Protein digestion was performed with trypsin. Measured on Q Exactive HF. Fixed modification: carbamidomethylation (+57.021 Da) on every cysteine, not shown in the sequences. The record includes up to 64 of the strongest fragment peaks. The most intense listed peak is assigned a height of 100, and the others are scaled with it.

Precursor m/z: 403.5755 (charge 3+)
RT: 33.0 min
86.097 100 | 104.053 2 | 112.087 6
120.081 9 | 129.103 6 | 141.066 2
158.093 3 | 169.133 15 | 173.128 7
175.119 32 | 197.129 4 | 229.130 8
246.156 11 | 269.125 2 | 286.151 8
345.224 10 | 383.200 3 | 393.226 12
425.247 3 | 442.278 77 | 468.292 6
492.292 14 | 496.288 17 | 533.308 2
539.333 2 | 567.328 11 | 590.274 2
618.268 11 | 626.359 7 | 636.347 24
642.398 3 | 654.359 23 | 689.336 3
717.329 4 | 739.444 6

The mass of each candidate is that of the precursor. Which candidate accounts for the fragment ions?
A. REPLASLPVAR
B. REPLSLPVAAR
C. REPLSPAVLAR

A

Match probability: 99%
Explained peaks:
immonium L/I: 86.097
immonium R-NH3: 112.087
y1-NH3: 158.093
int PV-CO: 169.133
y1: 175.119
int PV: 197.129
y2-NH3: 229.130
y2: 246.156
b2-NH3: 269.125
b2: 286.151
y3: 345.224
b3: 383.200
y4-NH3: 425.247
y4: 442.278
a4: 468.292
b4: 496.288
a5: 539.333
b5: 567.328
a6: 626.359
b6-H2O: 636.347
y6: 642.398
b6: 654.359